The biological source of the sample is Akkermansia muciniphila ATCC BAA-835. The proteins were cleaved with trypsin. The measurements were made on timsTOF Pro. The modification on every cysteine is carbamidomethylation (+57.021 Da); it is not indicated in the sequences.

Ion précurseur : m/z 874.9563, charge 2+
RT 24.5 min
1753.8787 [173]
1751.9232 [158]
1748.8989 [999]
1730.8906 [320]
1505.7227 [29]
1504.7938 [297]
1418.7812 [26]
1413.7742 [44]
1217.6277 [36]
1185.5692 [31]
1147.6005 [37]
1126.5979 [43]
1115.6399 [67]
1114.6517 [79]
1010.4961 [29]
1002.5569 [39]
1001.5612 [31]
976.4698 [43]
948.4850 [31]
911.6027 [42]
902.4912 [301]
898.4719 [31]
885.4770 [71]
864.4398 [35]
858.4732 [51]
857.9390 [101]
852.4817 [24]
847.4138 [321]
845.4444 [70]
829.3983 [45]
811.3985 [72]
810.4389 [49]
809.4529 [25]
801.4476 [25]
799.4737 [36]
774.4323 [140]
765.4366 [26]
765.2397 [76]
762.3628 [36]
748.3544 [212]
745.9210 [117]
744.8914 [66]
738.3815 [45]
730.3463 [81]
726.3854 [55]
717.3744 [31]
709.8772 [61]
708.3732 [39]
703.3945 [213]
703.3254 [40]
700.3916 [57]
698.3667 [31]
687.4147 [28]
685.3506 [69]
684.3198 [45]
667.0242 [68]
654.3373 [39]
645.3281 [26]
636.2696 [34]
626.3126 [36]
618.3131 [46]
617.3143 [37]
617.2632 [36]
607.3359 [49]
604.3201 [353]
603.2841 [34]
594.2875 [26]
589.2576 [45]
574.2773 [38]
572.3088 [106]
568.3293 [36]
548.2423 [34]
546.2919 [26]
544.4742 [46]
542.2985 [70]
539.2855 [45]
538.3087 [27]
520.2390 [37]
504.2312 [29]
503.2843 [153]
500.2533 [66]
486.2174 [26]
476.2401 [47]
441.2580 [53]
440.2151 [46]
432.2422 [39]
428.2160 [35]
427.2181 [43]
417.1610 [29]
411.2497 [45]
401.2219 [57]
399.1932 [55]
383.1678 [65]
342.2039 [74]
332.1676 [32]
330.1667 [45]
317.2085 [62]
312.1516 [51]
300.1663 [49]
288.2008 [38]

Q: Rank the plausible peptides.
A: MLSSTDLVQAVTADLGK
Est. probability: 99%

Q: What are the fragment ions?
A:
ion	m/z
int TDL	330.1667
b3	332.1676
y4	432.2422
y5	503.2843
b5	520.2390
y6	604.3201
b6-H2O	617.2632
y7	703.3945
b7-H2O	730.3463
b7	748.3544
y8	774.4323
y16 2+	809.4529
b8-H2O	829.3983
b8	847.4138
y9-NH3	885.4770
y9	902.4912
y10	1001.5612
y10 13C	1002.5569
y11	1114.6517
y15	1504.7938
parent	1748.8989

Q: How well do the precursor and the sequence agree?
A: m/z (calc) = 874.9586; error = -2.6 ppm.